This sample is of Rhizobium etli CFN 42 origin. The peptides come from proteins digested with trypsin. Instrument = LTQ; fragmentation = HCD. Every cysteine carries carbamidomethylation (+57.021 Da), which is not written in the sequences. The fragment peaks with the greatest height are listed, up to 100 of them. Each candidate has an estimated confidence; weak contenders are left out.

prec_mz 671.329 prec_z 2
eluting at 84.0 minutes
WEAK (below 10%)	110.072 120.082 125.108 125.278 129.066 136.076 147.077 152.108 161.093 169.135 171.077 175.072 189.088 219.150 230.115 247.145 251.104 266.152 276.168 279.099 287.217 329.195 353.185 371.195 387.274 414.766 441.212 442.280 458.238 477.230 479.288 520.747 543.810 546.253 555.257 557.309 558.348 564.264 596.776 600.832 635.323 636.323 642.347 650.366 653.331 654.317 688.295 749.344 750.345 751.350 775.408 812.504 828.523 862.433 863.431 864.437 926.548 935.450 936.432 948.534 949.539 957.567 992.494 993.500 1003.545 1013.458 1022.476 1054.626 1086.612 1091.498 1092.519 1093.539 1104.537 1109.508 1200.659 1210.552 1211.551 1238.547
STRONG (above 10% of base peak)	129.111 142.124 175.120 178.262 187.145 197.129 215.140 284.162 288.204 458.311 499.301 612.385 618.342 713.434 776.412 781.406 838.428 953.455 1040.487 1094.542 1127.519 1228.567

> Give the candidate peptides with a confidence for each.
1. LTSSN(deam)GYCAVIR (high)

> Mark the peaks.
- y10, 1127.519
- y8, 953.455
- y9, 1040.487
- a2, 187.145
- y7, 838.428
- y5, 618.342
- y1, 175.120
- b2, 215.140
- y6, 781.406
- b2-H2O, 197.129
- y11, 1228.567
- b3-H2O, 284.162
- y2, 288.204
- y4, 458.311
- y9 2+, 520.747
- y10-H2O, 1109.508
- imm Y, 136.076
- y10-H2O 2+, 555.257
- y3, 387.274
- y8 2+, 477.230
- int SS, 175.072
- y9-H2O, 1022.476
- int SS-CO, 147.077
- y8-NH3, 936.432
- int TS, 189.088
- y10 2+, 564.264
- int TS-H2O, 171.077
- y11-NH3, 1211.551
- b4-H2O, 371.195
- int TS-CO, 161.093
- y11-H2O, 1210.552

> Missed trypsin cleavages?
No missed sites.